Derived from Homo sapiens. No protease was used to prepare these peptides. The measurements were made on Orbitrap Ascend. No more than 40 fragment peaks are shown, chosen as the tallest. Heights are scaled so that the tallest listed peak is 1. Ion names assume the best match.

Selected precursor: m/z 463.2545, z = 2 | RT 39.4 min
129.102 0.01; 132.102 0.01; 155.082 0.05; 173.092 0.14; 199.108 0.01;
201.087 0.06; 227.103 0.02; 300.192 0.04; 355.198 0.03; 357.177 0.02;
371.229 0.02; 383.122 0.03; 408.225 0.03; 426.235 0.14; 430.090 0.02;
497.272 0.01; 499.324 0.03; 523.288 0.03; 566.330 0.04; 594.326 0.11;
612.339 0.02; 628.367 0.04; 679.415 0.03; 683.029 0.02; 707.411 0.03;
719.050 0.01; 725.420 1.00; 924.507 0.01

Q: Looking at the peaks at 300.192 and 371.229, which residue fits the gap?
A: Between the peaks lies a gap of 71.037, matching alanine (A), for which the residue mass is 71.037.

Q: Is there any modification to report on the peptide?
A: No.

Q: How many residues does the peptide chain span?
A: A total of 9 residues.

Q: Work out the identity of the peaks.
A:
132.102,y1+ +L
300.192,y3+ +PA
371.229,y4+ +A
499.324,y5+ +K
628.367,y6+ +E
725.420,y7+ +P
201.087,b2+ +AE
707.411,y7-H2O+
173.092,a2+
199.108,internal EP-CO
227.103,internal EP
355.198,internal PEK
426.235,internal PEKA
523.288,internal PEKAP
594.326,internal PEKAPA

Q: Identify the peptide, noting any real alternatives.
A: {"AEPEKAPAL": "confident"}